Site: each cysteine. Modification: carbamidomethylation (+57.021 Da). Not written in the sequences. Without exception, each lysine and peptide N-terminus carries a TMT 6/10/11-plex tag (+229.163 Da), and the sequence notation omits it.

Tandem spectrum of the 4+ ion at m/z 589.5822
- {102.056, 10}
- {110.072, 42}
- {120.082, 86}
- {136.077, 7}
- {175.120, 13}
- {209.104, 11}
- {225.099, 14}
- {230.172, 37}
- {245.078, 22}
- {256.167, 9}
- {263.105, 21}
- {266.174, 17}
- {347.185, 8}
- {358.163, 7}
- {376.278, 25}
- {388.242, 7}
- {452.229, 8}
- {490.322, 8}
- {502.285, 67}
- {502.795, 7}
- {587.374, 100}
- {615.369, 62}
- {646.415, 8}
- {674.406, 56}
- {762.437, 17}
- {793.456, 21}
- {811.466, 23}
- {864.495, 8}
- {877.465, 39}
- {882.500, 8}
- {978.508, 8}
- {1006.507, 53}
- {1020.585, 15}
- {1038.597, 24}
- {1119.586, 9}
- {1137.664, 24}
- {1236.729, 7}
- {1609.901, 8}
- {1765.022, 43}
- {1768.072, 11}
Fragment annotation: 376.278 (y1 +K) | 490.322 (y2 +N) | 587.374 (y3 +P) | 674.406 (y4 +S) | 811.466 (y5 +H) | 882.500 (y6 +A) | 1038.597 (y8 +GV) | 1137.664 (y9 +V) | 1236.729 (y10 +V) | 388.242 (b2 +AS) | 502.285 (b3 +N) | 615.369 (b4 +I) | 762.437 (b5 +F) | 877.465 (b6 +D) | 1006.507 (b7 +E) | 1119.586 (b8 +L) | 793.456 (y5-18) | 864.495 (y6-18) | 1020.585 (y8-18) | 978.508 (a7) | 209.104 (int. AH) | 225.099 (int. HS) | 245.078 (int. DE) | 256.167 (int. VVG) | 263.105 (int. FD) | 358.163 (int. DEL) | 102.056 (imm(E)) | 110.072 (imm(H)) | 120.082 (imm(F)) | 230.172 (cleaved tag)
Candidate: ASNIFDELVVGVAHSPNK (high, 99%)
Mods: only the fixed ones
Calculated monoisotopic mass: 2354.3000 Da
Mass error: -0.1 ppm
Share of listed intensity explained: 86%
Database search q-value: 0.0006
Organism: Cupriavidus necator
Precursor neutral mass: 2354.300 Da

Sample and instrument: The material is from Cupriavidus necator H16. Sample conditions: strain: H16; material: cells. Peptides were produced with trypsin as the protease. The instrument was Q Exactive. Fragments with a clear isotope pattern were recalculated as singly charged ions.